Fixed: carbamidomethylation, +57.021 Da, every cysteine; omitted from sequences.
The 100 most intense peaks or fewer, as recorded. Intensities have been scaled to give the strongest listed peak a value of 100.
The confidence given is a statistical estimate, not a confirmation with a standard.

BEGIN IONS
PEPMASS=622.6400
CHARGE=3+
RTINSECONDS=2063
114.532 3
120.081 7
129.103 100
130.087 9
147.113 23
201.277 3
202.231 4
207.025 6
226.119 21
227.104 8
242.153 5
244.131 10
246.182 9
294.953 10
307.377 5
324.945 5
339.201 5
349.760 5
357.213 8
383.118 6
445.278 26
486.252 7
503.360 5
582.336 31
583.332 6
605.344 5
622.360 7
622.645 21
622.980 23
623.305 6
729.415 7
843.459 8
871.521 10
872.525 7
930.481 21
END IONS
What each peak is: y1 +K 147.113, y2 +V 246.182, y4 +AQ 445.278, y5 +H 582.336, y6 +F 729.415, y7 +N 843.459, y8 +S 930.481, b2 +KD 244.131, b3 +I 357.213, b4 +E 486.252, y1-18 129.103, y1-17 130.087, b2-18 226.119, b2-17 227.104, b3-18 339.201, parent^3+ 622.645, imm F 120.081, parent^3+ iso1 622.980
Candidates:
#1 KDIETTTM(+15.99)SNFHAQVK, very high, 99%
Modified residues: oxidation on M8
Chemical formula: C79H128N22O28S
Calculated mass: 1864.8989 Da
Matched intensity: 78%
From protein: Lysine-specific demethylase RSBN1L (RSBN1L, Q6PCB5)
Location: 435-450
Observed mass: 1864.898 Da
Stretches of unproven order: K1-D2, T5-M8, A13-Q14

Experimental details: The origin of the sample is Homo sapiens. Proteins were proteolysed with trypsin. For these spectra the fragmentation method was HCD.